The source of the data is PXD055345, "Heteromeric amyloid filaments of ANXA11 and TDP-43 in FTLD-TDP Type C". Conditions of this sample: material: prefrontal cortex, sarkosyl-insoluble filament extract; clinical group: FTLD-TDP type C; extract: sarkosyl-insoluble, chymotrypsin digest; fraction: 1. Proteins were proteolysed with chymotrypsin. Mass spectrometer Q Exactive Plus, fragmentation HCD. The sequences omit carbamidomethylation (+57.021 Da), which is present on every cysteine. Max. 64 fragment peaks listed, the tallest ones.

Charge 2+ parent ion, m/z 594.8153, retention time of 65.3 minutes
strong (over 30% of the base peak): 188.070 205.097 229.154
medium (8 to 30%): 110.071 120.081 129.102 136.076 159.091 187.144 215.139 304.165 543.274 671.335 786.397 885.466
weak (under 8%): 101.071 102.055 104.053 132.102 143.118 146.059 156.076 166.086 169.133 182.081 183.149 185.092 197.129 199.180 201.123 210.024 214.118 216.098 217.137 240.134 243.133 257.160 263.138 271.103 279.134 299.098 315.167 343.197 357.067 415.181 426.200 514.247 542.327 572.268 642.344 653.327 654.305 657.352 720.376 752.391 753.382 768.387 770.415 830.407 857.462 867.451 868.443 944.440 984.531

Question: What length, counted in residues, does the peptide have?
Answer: Number of residues: 10.

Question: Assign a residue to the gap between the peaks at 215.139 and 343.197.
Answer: The two peaks differ by 128.058; this matches glutamine (Q), residue mass 128.059.

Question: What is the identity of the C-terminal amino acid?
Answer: W (tryptophan).

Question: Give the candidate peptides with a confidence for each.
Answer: TIQKADEVVW (99%)

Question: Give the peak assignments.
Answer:
imm(Q): 101.071
imm(E): 102.055
imm(W): 159.091
a_2: 187.144
b_2-H2O: 197.129
y_1: 205.097
b_2: 215.139
y_2: 304.165
int(KAD): 315.167
b_3: 343.197
int(ADEV): 415.181
b_5: 542.327
b_6: 657.352
b_7-H2O: 768.387
b_7: 786.397
b_8-H2O: 867.451
b_8-NH3: 868.443
b_8: 885.466
b_9: 984.531